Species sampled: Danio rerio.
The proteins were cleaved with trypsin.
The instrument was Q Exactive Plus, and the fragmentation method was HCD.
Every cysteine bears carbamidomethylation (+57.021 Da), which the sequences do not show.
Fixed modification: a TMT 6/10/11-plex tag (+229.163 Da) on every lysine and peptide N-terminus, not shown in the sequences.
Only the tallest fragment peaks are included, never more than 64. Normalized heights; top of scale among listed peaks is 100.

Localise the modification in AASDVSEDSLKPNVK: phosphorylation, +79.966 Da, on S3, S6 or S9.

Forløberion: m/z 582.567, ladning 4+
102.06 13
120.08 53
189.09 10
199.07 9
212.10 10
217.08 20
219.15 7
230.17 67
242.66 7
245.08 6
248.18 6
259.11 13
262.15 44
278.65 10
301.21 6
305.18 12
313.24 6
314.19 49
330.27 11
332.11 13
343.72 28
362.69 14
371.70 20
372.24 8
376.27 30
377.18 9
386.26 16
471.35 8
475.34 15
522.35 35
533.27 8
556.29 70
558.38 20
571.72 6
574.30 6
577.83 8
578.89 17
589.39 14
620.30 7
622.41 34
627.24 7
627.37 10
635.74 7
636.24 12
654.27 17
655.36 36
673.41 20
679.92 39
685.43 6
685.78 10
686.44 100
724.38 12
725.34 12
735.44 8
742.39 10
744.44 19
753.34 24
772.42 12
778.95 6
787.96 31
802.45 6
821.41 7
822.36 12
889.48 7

b(4) at 654.27, b(5) at 753.34 and y(10)(2+) at 787.96 can be explained by S3 but not by S6. S3 fits y(7)(2+) at 622.41, y(8)(2+) at 679.92 and y(10)(2+) at 787.96; the alternative, S9, fails to. The answer is S3, corresponding to AAS[Phospho]DVSEDSLKPNVK.

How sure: very strong, 99%
Explained peaks:
m/z 102.06: imm. E
m/z 189.09: int SE-CO
m/z 199.07: int SE-H2O
m/z 212.10: int PN
m/z 217.08: int SE
m/z 230.17: whole tag
m/z 245.08: int ED
m/z 301.21: b(1)
m/z 332.11: int SED
m/z 343.72: y(4)(2+)
m/z 372.24: b(2)
m/z 376.27: y(1)
m/z 471.35: int LK
m/z 475.34: y(2)
m/z 522.35: y(5)(2+)
m/z 556.29: b(4)-H3PO4
m/z 558.38: int SLK
m/z 578.89: y(6)(2+)
m/z 589.39: y(3)
m/z 622.41: y(7)(2+)
m/z 654.27: b(4)
m/z 655.36: b(5)-H3PO4
m/z 673.41: int DSLK
m/z 679.92: y(8)(2+)
m/z 686.44: y(4)
m/z 725.34: a(5)
m/z 735.44: y(9)-H2O(2+)
m/z 742.39: b(6)-H3PO4
m/z 744.44: y(9)(2+)
m/z 753.34: b(5)
m/z 772.42: b(11)-H3PO4(2+)
m/z 778.95: y(10)-H2O(2+)
m/z 787.96: y(10)(2+)
m/z 821.41: b(11)(2+)
m/z 822.36: b(6)-H2O